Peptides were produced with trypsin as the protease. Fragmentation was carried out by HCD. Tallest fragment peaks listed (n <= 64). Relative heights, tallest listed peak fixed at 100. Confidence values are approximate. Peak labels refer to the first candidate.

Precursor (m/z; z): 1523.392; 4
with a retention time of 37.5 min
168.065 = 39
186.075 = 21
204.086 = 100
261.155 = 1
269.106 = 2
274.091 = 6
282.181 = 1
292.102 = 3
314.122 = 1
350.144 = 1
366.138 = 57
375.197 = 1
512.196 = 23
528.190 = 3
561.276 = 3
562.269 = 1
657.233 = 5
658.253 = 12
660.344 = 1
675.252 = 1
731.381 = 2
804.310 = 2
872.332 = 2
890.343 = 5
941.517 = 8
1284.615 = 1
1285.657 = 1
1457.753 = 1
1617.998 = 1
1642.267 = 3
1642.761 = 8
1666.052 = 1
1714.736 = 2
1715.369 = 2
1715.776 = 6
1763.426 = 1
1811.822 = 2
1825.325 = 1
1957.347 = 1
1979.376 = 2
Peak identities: none
Rank 1: none found
Neutral mass: 6089.539 Da